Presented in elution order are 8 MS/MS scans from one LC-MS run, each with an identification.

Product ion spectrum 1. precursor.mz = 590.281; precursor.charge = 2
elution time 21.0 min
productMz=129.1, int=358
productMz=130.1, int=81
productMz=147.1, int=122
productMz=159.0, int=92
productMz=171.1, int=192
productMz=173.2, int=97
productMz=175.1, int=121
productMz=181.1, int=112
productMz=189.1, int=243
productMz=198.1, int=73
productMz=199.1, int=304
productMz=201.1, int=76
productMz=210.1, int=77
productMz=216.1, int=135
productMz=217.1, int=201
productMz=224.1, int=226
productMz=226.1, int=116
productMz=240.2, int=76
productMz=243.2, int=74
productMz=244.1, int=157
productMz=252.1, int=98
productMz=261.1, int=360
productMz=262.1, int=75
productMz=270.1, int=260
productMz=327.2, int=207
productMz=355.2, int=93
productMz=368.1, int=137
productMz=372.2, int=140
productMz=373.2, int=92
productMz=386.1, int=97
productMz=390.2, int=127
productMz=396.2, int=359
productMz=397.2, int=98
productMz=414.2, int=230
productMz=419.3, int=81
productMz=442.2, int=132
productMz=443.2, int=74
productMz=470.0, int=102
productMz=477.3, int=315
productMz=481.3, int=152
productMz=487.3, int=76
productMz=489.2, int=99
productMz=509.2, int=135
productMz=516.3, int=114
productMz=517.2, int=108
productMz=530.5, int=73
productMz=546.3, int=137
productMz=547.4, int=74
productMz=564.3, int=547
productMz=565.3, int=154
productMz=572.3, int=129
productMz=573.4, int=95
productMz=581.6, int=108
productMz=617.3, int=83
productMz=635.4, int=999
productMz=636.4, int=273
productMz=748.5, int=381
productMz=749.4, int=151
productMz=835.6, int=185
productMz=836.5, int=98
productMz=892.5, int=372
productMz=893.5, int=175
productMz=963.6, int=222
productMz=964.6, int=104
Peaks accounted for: y1-H2O at 129.1, y1 at 147.1, a2 at 189.1, b2-H2O at 199.1, b2 at 217.1, y2-H2O at 243.2, y2 at 261.1, b3-H2O at 270.1, b4-H2O at 327.2, y3-H2O at 372.2, y3 at 390.2, b5-H2O at 414.2, y4 at 477.3, y5-H2O at 546.3, y5 at 564.3, y5 13C at 565.3, p-H2O²⁺ at 581.6, y6-H2O at 617.3, y6 at 635.4, y6 13C at 636.4, y7 at 748.5, y7 13C at 749.4, y8 at 835.6, y8 13C at 836.5, y9 at 892.5, y9 13C at 893.5, y10 at 963.6, y10 13C at 964.6
First choice: ESAGSIASSENK (confidence 0.99)
Elemental formula: C46H78N14O22
Share of listed intensity explained: 63%

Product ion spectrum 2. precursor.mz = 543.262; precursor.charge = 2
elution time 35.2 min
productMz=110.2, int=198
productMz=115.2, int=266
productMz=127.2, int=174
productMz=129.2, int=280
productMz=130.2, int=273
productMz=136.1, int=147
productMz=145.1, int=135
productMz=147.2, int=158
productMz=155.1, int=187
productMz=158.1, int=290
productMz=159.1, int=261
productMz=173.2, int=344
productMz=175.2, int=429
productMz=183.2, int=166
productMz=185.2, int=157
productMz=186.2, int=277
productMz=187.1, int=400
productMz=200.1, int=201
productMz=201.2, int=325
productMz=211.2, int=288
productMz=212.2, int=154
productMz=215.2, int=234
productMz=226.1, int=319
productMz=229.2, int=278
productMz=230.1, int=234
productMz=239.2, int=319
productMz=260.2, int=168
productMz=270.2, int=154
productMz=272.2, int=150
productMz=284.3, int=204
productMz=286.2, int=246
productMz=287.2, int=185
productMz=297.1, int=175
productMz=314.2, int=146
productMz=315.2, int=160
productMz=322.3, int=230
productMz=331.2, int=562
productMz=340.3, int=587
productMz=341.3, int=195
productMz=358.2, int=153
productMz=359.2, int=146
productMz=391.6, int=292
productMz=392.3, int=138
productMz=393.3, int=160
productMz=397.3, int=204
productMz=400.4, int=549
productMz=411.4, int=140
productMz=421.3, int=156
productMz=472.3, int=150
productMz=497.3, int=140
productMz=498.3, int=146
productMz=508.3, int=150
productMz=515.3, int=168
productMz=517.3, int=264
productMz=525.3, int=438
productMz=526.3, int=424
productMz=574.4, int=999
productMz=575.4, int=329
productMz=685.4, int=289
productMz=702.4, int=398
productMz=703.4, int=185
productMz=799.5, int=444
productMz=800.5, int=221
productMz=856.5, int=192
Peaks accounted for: a2 at 145.1, b2-H2O at 155.1, y1-NH3 at 158.1, imm W at 159.1, b2 at 173.2, y1 at 175.2, b3 at 230.1, b4 at 287.2, y3 at 331.2, y7²⁺ at 400.4, y4 at 517.3, y5 at 574.4, y5 13C at 575.4, y6-NH3 at 685.4, y6 at 702.4, y6 13C at 703.4, y7 at 799.5, y7 13C at 800.5, y8 at 856.5
First choice: DGGGPQGWGVR (confidence 0.99)
Elemental formula: C46H68N16O15
Share of listed intensity explained: 39%

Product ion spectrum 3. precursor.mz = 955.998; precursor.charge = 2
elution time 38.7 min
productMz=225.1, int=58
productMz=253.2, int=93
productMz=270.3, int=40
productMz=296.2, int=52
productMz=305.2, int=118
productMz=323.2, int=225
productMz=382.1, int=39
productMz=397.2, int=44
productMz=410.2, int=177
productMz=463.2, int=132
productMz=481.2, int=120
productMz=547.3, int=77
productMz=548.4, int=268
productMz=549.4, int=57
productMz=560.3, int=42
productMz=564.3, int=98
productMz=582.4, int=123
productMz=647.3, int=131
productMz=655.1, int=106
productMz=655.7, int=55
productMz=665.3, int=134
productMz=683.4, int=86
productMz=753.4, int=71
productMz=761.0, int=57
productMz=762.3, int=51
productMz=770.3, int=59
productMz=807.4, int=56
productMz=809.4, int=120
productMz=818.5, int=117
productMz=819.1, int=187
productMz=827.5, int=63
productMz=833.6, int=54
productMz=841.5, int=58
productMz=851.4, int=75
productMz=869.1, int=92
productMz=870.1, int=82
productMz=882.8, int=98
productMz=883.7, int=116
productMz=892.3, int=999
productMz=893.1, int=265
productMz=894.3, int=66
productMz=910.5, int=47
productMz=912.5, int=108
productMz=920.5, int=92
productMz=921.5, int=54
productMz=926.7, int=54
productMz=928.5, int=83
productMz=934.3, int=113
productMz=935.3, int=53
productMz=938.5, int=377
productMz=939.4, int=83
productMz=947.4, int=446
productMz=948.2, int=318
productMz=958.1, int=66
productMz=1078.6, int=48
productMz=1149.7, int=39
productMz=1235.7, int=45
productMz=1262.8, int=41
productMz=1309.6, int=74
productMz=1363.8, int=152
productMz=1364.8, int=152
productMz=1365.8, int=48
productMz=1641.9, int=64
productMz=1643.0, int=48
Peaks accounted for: b2-NH3 at 253.2, b2 at 270.3, y4 at 547.3, b4 at 548.4, b4 13C at 549.4, b13²⁺ at 761.0, b14²⁺ at 818.5, b7 at 833.6, b8 at 920.5, b8 13C at 921.5, p-H2O²⁺ at 947.4, y9 at 1078.6, y10 at 1149.7, b11 at 1235.7, y11 at 1262.8, y12 at 1363.8, y14 at 1641.9, y14 13C at 1643.0
First choice: IRYDTLASTTLERDEK (confidence 0.99)
Elemental formula: C81H135N23O30
Share of listed intensity explained: 24%

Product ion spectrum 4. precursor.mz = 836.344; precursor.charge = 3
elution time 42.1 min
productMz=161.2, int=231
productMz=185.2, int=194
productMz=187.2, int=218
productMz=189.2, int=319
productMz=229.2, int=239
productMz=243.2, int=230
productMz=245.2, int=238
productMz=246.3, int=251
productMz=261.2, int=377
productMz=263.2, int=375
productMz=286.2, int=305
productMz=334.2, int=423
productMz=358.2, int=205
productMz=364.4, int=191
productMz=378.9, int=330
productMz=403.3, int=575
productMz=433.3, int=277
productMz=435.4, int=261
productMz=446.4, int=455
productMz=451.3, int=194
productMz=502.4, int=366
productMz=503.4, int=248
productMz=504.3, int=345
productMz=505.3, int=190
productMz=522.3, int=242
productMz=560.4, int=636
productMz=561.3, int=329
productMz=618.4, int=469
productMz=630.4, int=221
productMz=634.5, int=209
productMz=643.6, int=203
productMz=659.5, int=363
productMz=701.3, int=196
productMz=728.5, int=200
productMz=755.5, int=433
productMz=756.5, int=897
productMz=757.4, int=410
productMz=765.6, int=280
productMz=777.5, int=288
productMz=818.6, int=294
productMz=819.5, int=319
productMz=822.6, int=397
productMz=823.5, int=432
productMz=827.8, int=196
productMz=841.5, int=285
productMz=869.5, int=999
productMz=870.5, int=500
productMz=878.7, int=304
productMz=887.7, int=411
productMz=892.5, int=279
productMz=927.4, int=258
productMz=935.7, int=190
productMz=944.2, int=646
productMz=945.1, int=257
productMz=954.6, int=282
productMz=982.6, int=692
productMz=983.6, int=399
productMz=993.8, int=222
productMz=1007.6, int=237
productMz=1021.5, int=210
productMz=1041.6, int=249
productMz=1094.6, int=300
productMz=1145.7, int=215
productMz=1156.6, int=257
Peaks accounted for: a2 at 161.2, y2-NH3 at 187.2, b2 at 189.2, y3-H2O at 243.2, y3 at 261.2, b4-H2O at 433.3, y5 at 446.4, b4 at 451.3, b5-H2O at 504.3, b5 at 522.3, y6 at 561.3, y7 at 618.4, y13-H2O²⁺ at 634.5, y13²⁺ at 643.6, y8 at 755.5, y15²⁺ at 765.6, b15²⁺ at 819.5, y17²⁺ at 887.7, y10 at 927.4, y18²⁺ at 944.2, y19²⁺ at 993.8, y11 at 1041.6, y12 at 1156.6
First choice: STFDAVLEDEDEDNGDHGDGQGGK (confidence 0.99)
Elemental formula: C100H147N29O47
Share of listed intensity explained: 34%

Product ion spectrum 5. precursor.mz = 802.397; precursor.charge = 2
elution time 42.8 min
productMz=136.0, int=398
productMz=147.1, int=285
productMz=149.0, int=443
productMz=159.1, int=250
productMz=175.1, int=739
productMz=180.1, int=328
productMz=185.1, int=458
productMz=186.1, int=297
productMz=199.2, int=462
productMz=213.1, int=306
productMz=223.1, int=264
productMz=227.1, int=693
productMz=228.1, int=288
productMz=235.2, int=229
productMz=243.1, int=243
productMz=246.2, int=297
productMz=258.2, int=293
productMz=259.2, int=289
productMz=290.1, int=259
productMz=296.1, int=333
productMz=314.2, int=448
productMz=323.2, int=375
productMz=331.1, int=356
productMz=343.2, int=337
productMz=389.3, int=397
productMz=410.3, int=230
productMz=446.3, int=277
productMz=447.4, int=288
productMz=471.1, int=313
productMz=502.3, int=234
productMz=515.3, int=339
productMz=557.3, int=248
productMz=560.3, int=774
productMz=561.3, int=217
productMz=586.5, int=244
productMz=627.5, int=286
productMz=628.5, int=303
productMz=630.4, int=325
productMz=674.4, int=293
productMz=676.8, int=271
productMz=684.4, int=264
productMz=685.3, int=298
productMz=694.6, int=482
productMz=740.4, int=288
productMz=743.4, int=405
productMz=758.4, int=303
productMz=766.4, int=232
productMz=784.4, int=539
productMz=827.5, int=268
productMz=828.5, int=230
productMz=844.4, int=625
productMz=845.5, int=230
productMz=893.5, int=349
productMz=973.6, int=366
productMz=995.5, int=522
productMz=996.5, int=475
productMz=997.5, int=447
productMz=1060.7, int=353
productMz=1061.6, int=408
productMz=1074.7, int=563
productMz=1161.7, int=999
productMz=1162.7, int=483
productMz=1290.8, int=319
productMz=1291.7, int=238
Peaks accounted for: y1 at 175.1, b2-H2O at 199.2, y2 at 290.1, b3 at 314.2, y3 at 389.3, y4 or a5 at 502.3, y5 at 630.4, y12²⁺ at 694.6, y6 at 743.4, y7-NH3 at 827.5, y7 at 844.4, y7 13C at 845.5, y8 at 973.6, y9 at 1074.7, y10 at 1161.7, y10 13C at 1162.7, y11 at 1290.8, y11 13C at 1291.7
First choice: ESPESTETIQLVDR (confidence 0.99)
Elemental formula: C66H110N18O28
Share of listed intensity explained: 34%

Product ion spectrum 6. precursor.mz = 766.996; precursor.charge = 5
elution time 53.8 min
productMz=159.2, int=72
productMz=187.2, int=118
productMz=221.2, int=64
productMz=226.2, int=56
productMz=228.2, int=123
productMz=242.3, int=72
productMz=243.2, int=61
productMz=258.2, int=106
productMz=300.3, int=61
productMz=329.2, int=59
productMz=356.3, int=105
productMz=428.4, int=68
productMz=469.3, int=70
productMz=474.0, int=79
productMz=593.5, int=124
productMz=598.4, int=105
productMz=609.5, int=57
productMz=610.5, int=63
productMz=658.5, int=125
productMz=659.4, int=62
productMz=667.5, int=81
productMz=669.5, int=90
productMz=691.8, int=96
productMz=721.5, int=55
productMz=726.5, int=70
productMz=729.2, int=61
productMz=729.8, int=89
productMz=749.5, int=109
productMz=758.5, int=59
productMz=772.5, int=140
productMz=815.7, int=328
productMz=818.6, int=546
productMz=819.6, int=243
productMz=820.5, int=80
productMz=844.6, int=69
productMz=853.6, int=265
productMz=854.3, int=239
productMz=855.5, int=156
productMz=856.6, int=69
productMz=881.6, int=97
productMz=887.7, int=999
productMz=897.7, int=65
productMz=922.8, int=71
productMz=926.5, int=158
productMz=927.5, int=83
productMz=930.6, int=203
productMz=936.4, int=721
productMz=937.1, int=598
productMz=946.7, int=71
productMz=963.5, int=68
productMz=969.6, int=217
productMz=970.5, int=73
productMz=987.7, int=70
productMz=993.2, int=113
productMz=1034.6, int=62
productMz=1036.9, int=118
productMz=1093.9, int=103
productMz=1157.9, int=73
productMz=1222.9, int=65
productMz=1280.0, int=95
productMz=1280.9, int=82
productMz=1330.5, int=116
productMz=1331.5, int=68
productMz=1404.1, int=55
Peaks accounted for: b2 at 228.2, y2-H2O at 258.2, b3 at 356.3, b4 at 469.3, y8²⁺ at 474.0, y5 at 593.5, b5 at 598.4, y10²⁺ at 610.5, b6 at 669.5, y17³⁺ at 691.8, y6 at 721.5, b7 at 726.5, y19³⁺ at 772.5, y7 at 818.6, y7 13C at 819.6, y14²⁺ at 844.6, y21³⁺ at 853.6, y15²⁺ at 922.8, b9 at 926.5, b9 13C at 927.5, y23³⁺ at 936.4, y8 at 946.7, y24³⁺ at 969.6, y25³⁺ at 993.2, y17²⁺ at 1036.9, y19²⁺ at 1157.9, y21²⁺ at 1280.0, y22²⁺ at 1330.5
First choice: VQQLEAGEAVFTDEELVERPEELC[Carbamidomethyl]LKPKPYGTR (confidence 0.99)
Elemental formula: C168H268N44O56S
Share of listed intensity explained: 47%

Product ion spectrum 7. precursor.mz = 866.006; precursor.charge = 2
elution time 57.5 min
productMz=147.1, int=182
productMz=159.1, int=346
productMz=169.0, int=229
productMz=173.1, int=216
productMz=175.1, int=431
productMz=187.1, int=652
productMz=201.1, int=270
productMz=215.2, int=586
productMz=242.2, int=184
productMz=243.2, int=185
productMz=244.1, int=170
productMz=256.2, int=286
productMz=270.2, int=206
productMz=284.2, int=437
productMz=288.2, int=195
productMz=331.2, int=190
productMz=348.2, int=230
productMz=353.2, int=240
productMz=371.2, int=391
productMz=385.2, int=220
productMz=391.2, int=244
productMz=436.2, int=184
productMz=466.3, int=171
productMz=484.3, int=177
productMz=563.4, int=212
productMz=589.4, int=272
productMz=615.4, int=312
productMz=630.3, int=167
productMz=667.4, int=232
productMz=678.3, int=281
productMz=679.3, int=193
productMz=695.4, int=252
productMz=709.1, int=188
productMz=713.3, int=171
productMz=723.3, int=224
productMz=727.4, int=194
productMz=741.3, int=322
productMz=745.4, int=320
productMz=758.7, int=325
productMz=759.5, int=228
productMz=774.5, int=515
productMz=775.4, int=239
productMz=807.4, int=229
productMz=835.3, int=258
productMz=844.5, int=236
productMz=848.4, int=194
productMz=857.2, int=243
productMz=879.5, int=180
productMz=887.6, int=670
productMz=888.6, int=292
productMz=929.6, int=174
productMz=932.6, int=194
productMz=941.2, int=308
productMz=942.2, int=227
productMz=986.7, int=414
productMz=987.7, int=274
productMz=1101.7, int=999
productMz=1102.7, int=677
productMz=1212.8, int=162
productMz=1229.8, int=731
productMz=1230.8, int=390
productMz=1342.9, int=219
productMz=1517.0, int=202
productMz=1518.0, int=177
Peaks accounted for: y1 at 175.1, a2 at 187.1, b2 at 215.2, y2-H2O at 270.2, b3-H2O at 284.2, y2 at 288.2, b4-H2O at 371.2, b5-H2O at 484.3, y11²⁺ at 615.4, b6 at 630.3, b7-H2O at 727.4, b7 at 745.4, y7 at 774.5, y7 13C at 775.4, b8 at 844.5, p-H2O²⁺ at 857.2, y8 at 887.6, y8 13C at 888.6, a9 at 929.6, y9 at 986.7, y9 13C at 987.7, y10 at 1101.7, y10 13C at 1102.7, y11-NH3 at 1212.8, y11 at 1229.8, y11 13C at 1230.8, y12 at 1342.9, y14 at 1517.0, y14 13C at 1518.0
First choice: TLSSLKDVLSTGQILR (confidence 0.99)
Elemental formula: C75H135N21O25
Share of listed intensity explained: 57%

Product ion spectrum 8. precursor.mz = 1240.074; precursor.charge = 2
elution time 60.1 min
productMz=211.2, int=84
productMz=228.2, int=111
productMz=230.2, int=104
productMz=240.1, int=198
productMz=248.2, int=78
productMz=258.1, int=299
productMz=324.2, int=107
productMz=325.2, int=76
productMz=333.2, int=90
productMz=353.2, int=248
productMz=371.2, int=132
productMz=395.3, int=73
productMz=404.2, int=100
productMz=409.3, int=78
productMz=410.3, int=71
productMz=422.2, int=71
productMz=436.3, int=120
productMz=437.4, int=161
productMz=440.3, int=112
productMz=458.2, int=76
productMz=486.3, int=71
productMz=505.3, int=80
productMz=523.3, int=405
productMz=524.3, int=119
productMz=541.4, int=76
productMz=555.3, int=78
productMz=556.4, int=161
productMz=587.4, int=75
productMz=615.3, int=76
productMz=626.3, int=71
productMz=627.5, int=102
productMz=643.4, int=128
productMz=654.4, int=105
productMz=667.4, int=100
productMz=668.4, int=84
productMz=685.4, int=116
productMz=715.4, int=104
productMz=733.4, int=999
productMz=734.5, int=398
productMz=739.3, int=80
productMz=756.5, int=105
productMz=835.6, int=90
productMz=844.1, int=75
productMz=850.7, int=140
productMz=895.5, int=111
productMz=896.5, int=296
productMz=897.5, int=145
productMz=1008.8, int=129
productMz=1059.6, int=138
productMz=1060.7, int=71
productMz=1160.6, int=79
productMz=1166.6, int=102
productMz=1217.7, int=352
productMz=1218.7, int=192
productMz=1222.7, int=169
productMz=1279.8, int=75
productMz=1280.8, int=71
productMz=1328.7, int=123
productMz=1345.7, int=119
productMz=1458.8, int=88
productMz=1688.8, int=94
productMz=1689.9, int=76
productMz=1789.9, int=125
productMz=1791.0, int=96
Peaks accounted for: a2 at 230.2, b2-H2O at 240.1, y2 at 248.2, b2 at 258.1, b3-H2O at 353.2, b3 at 371.2, y4 at 436.3, b4-H2O at 440.3, b4 at 458.2, y5-H2O at 505.3, y5 at 523.3, y5 13C at 524.3, b5-H2O at 541.4, y7-H2O at 715.4, y7 at 733.4, y7 13C at 734.5, y16²⁺ at 895.5, y8 at 896.5, y8 13C at 897.5, y9 at 1059.6, y9 13C at 1060.7, y10 at 1160.6, y21-H2O²⁺ at 1166.6, y11 at 1217.7, y11 13C at 1218.7, y12-NH3 at 1328.7, y12 at 1345.7, y13 at 1458.8, y15 at 1688.8, y15 13C at 1689.9, y16 at 1789.9, y16 13C at 1791.0
First choice: EQLSTMTDDLQGTYYPLSGMTK (confidence 0.99)
Elemental formula: C106H167N25O39S2
Share of listed intensity explained: 65%

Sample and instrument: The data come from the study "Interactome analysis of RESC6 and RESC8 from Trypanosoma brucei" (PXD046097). The sample originates from Trypanosoma brucei. Recorded for this sample: strain: procyclic form 29-13; material: mitochondrial extract; extract: streptavidin pulldown of biotinylated proteins; genotype: RESC8-TurboID, RESC14 RNAi. Digestion was done with trypsin. MS instrument: Orbitrap Fusion Lumos | fragmentation: HCD. Fragment tolerance: 0.5 m/z.